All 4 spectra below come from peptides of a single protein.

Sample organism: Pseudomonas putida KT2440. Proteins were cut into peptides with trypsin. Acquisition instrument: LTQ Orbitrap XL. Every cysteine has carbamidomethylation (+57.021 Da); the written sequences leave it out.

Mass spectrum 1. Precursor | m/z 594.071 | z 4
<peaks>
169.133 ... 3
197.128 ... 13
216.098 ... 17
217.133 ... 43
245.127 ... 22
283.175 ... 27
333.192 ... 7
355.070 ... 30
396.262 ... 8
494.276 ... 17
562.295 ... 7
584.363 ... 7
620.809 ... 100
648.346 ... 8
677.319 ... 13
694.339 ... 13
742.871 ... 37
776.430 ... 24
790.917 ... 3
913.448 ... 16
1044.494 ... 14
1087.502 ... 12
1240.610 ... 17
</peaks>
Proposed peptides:
1. KAFFPGKLPFPVMHVDTQWK - 99%
Matched peaks:
int. PV-28 169.133
int. PV 197.128
int. FP-28 217.133
int. FP 245.127
int. PGK 283.175
y2 333.192
int. PGKL 396.262
b4 494.276
y4 562.295
y10^2 620.809
b6 648.346
y5 677.319
y11^2 694.339
y12^2 742.871
b7 776.430
b14-17^2 790.917
y7 913.448
y8 1044.494
y10 1240.610

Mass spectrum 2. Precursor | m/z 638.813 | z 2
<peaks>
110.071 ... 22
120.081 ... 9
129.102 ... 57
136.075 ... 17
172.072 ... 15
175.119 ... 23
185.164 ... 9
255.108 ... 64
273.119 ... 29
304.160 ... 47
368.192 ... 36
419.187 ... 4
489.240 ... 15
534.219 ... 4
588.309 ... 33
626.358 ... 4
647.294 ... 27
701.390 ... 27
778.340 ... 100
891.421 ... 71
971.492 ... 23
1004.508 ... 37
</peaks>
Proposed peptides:
1. NGTLIMIDDER - 99%
Matched peaks:
b2 172.072
y1 175.119
b3-18 255.108
b3 273.119
y2 304.160
b4-18 368.192
y3 419.187
y4 534.219
y5 647.294
y6 778.340
y7 891.421
y8 1004.508

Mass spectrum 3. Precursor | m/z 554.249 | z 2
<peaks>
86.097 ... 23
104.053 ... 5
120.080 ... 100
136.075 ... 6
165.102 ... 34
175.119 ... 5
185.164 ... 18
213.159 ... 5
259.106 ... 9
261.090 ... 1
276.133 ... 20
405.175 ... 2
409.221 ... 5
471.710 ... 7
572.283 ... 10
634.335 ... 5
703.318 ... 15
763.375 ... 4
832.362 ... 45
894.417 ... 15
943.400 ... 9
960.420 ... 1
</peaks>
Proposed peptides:
1. FQEMYSFR - 99%
Matched peaks:
imm(M) 104.053
imm(F) 120.080
imm(Y) 136.075
y1 175.119
b2-17 259.106
int. EM 261.090
b2 276.133
b3 405.175
y3 409.221
y7-18^2 471.710
y4 572.283
y5 703.318
y6 832.362
y7-17 943.400
y7 960.420

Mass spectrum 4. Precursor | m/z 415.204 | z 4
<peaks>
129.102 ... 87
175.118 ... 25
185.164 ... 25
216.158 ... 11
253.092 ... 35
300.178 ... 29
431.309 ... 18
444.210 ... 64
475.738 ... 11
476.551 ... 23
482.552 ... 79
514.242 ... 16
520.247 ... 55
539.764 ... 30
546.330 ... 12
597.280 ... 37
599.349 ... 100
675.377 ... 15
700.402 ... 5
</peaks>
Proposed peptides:
1. VIDHDGAGSMEDKKR - 99%
Matched peaks:
y1 175.118
a2 185.164
y3^2 216.158
int. DH 253.092
y3 431.309
y12^3 444.210
y8^2 475.738
y13^3 482.552
y14^3 520.247
y10^2 539.764
y4 546.330
y11^2 597.280
y5 675.377

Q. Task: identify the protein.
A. Sulfate adenylyltransferase subunit 2 (cysD, Q88NA9).

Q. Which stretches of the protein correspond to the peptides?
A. KAFFPGKLPFPVMHVDTQWK (48-67), FQEMYSFR (68-75), NGTLIMIDDER (219-229), VIDHDGAGSMEDKKR (287-301).

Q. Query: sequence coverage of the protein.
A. 18% coverage, from 54 of 305 residues.